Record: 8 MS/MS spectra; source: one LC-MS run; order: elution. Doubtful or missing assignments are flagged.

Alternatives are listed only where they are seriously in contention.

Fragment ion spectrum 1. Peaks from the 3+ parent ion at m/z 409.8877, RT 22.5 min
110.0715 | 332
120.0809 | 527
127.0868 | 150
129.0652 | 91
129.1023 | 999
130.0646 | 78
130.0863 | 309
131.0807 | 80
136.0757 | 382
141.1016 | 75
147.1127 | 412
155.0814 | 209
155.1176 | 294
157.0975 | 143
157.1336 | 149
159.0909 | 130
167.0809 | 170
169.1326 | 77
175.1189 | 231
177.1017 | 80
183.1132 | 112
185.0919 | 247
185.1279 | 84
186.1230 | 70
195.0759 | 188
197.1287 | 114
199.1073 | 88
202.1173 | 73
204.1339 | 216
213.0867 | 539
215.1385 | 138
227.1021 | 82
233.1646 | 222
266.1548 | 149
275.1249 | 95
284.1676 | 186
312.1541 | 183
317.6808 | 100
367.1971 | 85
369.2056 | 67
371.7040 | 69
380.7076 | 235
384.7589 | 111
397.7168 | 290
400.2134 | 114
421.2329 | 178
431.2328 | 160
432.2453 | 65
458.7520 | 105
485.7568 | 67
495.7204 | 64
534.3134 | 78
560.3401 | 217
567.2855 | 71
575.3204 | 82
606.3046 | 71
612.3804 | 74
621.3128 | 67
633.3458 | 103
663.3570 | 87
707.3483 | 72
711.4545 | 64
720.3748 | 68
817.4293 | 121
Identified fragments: 110.0715 -> imm. H, 129.1023 -> y1-H2O, 130.0863 -> y1-NH3, 147.1127 -> y1, 185.0919 -> a2, 195.0759 -> b2-H2O, 213.0867 -> b2, 284.1676 -> y2, 312.1541 -> b3, 371.7040 -> y6-H2O++, 380.7076 -> y6++, 400.2134 -> y7-H2O++, 421.2329 -> y3, 458.7520 -> y8++, 534.3134 -> y4, 663.3570 -> y5, 817.4293 -> y7
Top hit: [+26.0157]-EGVVGPELHHK
Reliability: 85%
Also possible: another sequence or form (15%)
Calculated mass: 1226.6408 Da
Error: +0.4 ppm
Matched intensity: 41%
Organism: Homo sapiens
Precursor neutral mass: 1226.641 Da
Residues the ladder does not order: E1-G2

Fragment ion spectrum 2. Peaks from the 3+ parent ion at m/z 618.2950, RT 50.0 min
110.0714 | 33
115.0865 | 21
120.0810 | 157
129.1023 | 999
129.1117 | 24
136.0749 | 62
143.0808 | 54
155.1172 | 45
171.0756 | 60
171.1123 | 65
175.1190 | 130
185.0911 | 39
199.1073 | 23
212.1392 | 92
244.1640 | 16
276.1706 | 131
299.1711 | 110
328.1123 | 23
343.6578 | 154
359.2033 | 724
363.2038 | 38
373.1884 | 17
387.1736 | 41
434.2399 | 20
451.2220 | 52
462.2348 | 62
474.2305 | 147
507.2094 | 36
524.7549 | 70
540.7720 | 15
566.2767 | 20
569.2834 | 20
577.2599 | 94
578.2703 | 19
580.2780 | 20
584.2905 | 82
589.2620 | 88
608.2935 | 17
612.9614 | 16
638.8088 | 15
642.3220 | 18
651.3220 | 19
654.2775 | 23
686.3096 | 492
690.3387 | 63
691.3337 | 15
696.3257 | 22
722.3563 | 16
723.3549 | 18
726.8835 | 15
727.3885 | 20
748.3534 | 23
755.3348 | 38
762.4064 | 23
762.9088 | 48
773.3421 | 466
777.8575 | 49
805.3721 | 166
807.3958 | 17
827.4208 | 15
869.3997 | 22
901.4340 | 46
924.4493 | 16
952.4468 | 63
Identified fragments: 120.0810 -> imm. F, 129.1117 -> imm. R, 136.0749 -> imm. Y, 143.0808 -> a2, 171.0756 -> b2, 175.1190 -> y1, 185.0911 -> int SP, 276.1706 -> int FK, 299.1711 -> b3, 328.1123 -> int PDD, 343.6578 -> y6++, 359.2033 -> y3, 363.2038 -> int FKS, 387.1736 -> y7++, 434.2399 -> a4, 451.2220 -> y8++, 462.2348 -> b4, 474.2305 -> y4, 507.2094 -> int YDLD, 524.7549 -> y9++, 540.7720 -> b9++, 577.2599 -> b5, 584.2905 -> b10++, 589.2620 -> y5, 638.8088 -> y11++, 686.3096 -> y6, 690.3387 -> b6, 696.3257 -> y12++, 755.3348 -> y7-H2O, 773.3421 -> y7, 777.8575 -> y13++, 805.3721 -> b7, 901.4340 -> y8, 924.4493 -> a8, 952.4468 -> b8
Top hit: [+26.0157]-SGKYDLDFKSPDDPSR
Reliability: 80%
Also possible: another sequence or form (20%)
Precursor neutral mass: 1851.863 Da

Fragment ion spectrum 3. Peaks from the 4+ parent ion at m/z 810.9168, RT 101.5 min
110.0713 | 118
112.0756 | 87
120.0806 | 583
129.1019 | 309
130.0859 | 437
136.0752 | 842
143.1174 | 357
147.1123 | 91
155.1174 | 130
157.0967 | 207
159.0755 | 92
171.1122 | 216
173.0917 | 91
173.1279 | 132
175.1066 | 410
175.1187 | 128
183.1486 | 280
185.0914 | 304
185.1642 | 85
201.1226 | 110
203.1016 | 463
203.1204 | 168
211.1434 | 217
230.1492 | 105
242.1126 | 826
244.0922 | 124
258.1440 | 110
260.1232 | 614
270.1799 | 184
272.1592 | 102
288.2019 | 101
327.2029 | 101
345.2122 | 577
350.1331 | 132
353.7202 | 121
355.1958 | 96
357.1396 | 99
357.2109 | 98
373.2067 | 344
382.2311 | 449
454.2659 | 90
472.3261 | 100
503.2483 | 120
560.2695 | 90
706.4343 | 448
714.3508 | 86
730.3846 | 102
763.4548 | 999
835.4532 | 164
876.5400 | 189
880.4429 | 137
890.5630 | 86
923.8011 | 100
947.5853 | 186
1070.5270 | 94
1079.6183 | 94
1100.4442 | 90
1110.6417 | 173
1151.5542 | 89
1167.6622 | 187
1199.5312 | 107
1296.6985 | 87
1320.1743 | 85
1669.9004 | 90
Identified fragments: 110.0713 -> imm. H, 129.1019 -> int GV-CO, 136.0752 -> imm. Y, 143.1174 -> int GI-CO, 157.0967 -> int GV, 159.0755 -> int TG, 171.1122 -> int GI, 173.1279 -> int VT-CO, 175.1066 -> a2, 175.1187 -> y1, 183.1486 -> int PI-CO, 185.0914 -> b2-H2O, 201.1226 -> int VT, 203.1016 -> b2, 211.1434 -> int PI, 242.1126 -> b3-H2O, 258.1440 -> int GVT, 260.1232 -> b3, 270.1799 -> int GIV, 272.1592 -> int TGI, 288.2019 -> y2, 345.2122 -> a4, 350.1331 -> int YEG, 355.1958 -> b4-H2O, 373.2067 -> b4, 382.2311 -> y6++, 454.2659 -> b5-H2O, 472.3261 -> y4, 503.2483 -> int PIYE, 560.2695 -> int PIYEG, 730.3846 -> y12++, 763.4548 -> y6, 835.4532 -> y14++, 876.5400 -> y7, 923.8011 -> y25+++, 947.5853 -> y8, 1110.6417 -> y9, 1167.6622 -> y10, 1296.6985 -> y11, 1669.9004 -> y14
Top hit: TTGIVMDSGDGVTHTVPIYEGYALPH[+57.0215]AILR
Reliability: 70%
Also possible: another sequence or form (30%)
Precursor neutral mass: 3239.638 Da

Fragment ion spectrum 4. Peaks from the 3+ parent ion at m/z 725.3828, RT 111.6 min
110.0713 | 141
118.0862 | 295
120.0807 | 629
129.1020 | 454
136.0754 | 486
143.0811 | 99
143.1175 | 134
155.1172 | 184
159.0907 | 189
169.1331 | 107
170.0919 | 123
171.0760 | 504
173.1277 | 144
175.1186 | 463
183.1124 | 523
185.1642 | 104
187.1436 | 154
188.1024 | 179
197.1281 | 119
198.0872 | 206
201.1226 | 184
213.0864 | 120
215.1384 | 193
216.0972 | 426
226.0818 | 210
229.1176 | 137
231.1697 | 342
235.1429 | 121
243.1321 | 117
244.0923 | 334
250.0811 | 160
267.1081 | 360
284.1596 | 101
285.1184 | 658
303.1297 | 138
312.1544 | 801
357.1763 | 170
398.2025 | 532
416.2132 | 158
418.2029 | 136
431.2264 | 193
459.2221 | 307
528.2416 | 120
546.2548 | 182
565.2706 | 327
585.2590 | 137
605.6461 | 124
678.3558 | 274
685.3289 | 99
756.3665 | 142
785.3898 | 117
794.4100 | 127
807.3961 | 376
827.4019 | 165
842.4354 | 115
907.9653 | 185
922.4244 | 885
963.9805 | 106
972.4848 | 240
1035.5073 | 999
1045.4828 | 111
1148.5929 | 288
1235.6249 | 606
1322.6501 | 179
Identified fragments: 118.0862 -> y1, 120.0807 -> imm. F, 155.1172 -> a2, 183.1124 -> b2, 198.0872 -> int SGA-H2O, 216.0972 -> int SGA, 231.1697 -> y2, 284.1596 -> a3, 312.1544 -> b3, 357.1763 -> int INE, 431.2264 -> a4, 459.2221 -> b4, 528.2416 -> b5-H2O, 546.2548 -> b5, 785.3898 -> b15-H2O++, 794.4100 -> b15++, 842.4354 -> b16-NH3++, 907.9653 -> b17++, 963.9805 -> b18-NH3++, 972.4848 -> b18++, 1045.4828 -> b10
Top hit: [+26.0157]-VGEFSGANKEKLEATINELV
Reliability: 40%
Also possible: another sequence or form (60%)
Precursor neutral mass: 2173.127 Da

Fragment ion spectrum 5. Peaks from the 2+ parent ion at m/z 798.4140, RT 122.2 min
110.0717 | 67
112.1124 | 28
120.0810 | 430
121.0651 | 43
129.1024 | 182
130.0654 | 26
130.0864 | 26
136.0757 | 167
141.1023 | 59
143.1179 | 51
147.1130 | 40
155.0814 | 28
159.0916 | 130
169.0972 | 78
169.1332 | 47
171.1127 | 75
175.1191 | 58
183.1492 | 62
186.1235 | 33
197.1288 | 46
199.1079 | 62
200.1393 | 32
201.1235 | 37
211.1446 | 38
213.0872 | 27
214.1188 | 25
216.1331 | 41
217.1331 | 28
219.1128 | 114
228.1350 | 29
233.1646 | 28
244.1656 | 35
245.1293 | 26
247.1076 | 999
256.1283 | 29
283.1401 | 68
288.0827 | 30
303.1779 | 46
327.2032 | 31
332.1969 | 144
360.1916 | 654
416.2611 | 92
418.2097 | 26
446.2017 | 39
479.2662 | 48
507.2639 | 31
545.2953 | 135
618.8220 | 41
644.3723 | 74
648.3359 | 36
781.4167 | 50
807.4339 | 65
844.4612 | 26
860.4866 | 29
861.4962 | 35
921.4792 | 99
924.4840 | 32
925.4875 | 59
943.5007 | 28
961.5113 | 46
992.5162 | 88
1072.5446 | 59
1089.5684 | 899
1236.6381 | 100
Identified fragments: 120.0810 -> imm. F, 136.0757 -> imm. Y, 141.1023 -> int PA-CO, 143.1179 -> int GL-CO, 169.0972 -> int PA, 171.1127 -> int GL, 217.1331 -> int FP-CO, 219.1128 -> a2, 245.1293 -> int FP, 247.1076 -> b2, 283.1401 -> int PAN, 303.1779 -> y2, 332.1969 -> a3, 360.1916 -> b3, 416.2611 -> y3, 446.2017 -> int PANY, 479.2662 -> a4, 507.2639 -> b4, 618.8220 -> y10++, 644.3723 -> y5, 807.4339 -> y6, 921.4792 -> y7, 992.5162 -> y8, 1072.5446 -> y9-NH3, 1089.5684 -> y9, 1236.6381 -> y10
Top hit: [+26.0157]-YGLFPANYVELRQ
Reliability: 85%
Also possible: another sequence or form (15%)
Calculated mass: 1594.8144 Da
Error: -0.6 ppm
Matched intensity: 72%
Organism: Homo sapiens
Precursor neutral mass: 1594.813 Da
Residues the ladder does not order: Y1-G2, V9-E10, R12-Q13

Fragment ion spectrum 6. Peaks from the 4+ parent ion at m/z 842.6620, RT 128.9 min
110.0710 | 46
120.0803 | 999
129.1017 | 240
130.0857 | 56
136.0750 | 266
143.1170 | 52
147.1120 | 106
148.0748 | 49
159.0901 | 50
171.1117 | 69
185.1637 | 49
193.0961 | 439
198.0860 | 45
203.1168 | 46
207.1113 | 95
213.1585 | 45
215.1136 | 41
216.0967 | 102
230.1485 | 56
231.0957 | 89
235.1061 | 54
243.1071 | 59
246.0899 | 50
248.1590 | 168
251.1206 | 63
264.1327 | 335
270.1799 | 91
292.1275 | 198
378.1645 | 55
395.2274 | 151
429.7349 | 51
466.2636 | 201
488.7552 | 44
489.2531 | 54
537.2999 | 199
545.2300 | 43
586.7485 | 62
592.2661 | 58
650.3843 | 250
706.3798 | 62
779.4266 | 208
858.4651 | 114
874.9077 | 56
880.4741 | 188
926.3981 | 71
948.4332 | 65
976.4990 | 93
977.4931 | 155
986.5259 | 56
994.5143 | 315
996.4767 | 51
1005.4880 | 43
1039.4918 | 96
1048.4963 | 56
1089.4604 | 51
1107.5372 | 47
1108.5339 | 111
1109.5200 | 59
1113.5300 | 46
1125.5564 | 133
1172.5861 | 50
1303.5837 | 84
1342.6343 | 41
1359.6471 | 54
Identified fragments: no ion series assigned
Top hit: unknown
Precursor neutral mass: 3366.619 Da

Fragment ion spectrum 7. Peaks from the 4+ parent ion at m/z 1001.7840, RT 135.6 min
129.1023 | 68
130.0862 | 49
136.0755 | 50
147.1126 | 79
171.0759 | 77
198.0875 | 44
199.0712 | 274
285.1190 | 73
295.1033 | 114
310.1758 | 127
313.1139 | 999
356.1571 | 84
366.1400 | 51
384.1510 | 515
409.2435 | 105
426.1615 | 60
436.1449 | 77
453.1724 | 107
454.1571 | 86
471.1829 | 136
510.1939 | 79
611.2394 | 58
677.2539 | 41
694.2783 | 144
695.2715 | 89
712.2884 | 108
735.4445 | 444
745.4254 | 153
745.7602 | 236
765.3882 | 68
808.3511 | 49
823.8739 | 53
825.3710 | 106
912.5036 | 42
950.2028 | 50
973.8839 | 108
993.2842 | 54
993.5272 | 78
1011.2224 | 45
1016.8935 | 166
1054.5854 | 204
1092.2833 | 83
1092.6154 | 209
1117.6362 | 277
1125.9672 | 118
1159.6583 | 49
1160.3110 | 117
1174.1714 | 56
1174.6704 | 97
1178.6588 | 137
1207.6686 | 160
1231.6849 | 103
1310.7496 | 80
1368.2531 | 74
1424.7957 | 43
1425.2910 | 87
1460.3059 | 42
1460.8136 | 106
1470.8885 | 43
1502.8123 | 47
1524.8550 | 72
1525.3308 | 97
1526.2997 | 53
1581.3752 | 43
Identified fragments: 129.1023 -> y1-H2O, 130.0862 -> y1-NH3, 136.0755 -> imm. Y, 147.1126 -> y1, 171.0759 -> a2, 199.0712 -> b2, 285.1190 -> a3, 295.1033 -> b3-H2O, 310.1758 -> y2, 313.1139 -> b3, 356.1571 -> a4, 366.1400 -> b4-H2O, 384.1510 -> b4, 409.2435 -> y3, 453.1724 -> b5-H2O, 454.1571 -> b5-NH3, 471.1829 -> b5, 510.1939 -> b6-H2O, 611.2394 -> b7-H2O, 712.2884 -> b8-H2O, 735.4445 -> y12++, 745.4254 -> y19+++, 745.7602 -> y19+++ M+1, 825.3710 -> b9-H2O, 912.5036 -> y23+++, 950.2028 -> y24+++, 973.8839 -> y25+++, 1016.8935 -> y26+++, 1054.5854 -> y27+++, 1092.2833 -> y28+++, 1092.6154 -> y28+++ M+1, 1117.6362 -> y19++, 1125.9672 -> y29+++, 1159.6583 -> y30+++, 1174.1714 -> y20++, 1174.6704 -> y20++ M+1, 1178.6588 -> y31+++, 1207.6686 -> y32+++, 1310.7496 -> y22++, 1368.2531 -> y23++, 1424.7957 -> y24++, 1425.2910 -> y24++ M+1, 1460.3059 -> y25++, 1460.8136 -> y25++ M+1, 1524.8550 -> y26++, 1581.3752 -> y27++
Top hit: [+26.0157]-DGNASGTTLLEALDC[+57.0215]ILPPTRPTDKPLRLPLQDVYK
Reliability: 90%
Calculated mass: 4003.1089 Da
Error: -0.5 ppm
Matched intensity: 84%
Precursor neutral mass: 4003.107 Da
Residues the ladder does not order: D1-G2, C15-I16, P18-D24, K25-D33

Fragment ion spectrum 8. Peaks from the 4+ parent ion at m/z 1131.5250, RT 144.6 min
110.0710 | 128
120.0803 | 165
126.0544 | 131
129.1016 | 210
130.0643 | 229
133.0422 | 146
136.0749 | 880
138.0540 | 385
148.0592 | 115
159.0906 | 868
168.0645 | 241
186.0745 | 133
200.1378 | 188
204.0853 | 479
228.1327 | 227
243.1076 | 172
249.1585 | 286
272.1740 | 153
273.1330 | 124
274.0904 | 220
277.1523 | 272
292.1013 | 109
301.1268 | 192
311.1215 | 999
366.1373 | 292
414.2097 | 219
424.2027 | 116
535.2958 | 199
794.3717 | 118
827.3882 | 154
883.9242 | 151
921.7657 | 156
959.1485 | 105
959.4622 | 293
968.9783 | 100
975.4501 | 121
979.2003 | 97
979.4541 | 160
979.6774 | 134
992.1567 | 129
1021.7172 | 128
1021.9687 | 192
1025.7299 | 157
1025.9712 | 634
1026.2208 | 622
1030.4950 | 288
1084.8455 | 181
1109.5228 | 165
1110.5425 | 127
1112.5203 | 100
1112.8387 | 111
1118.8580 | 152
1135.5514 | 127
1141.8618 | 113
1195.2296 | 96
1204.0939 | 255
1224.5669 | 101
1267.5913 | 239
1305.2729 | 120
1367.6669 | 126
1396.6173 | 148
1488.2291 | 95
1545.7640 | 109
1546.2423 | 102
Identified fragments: 110.0710 -> imm. H, 120.0803 -> imm. F, 133.0422 -> imm. C(cam), 136.0749 -> imm. Y, 148.0592 -> y1, 159.0906 -> imm. W, 200.1378 -> a2, 228.1327 -> b2, 243.1076 -> int QN, 249.1585 -> int IY-CO, 273.1330 -> int NW-CO, 277.1523 -> int IY, 301.1268 -> int NW, 311.1215 -> y2, 414.2097 -> int NWI, 424.2027 -> y3, 535.2958 -> b4, 794.3717 -> b7, 827.3882 -> b15++, 883.9242 -> b16++, 959.1485 -> b25+++, 968.9783 -> b18++, 992.1567 -> b26+++, 1030.4950 -> b27+++, 1084.8455 -> b28+++, 1109.5228 -> b10, 1135.5514 -> b20++, 1204.0939 -> b21++, 1224.5669 -> b32+++, 1267.5913 -> b12, 1305.2729 -> b34+++, 1396.6173 -> b13
Top hit: NIIH[+57.0215]GSDSVESAEKEIGLWFHPEELVDYTSC[+57.0215]AQNWIYE
Reliability: 65%
Also possible: another sequence or form (35%)
Precursor neutral mass: 4522.071 Da

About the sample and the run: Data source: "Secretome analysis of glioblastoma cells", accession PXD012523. The sample material stems from Homo sapiens. The sample: strain: LN308 glioblastoma cell line; material: conditioned medium (secretome); medium: serum-free DMEM; extract: ethanol-precipitated proteins, tryptic digest. The enzyme used for digestion was trypsin. Setup: Q Exactive, HCD.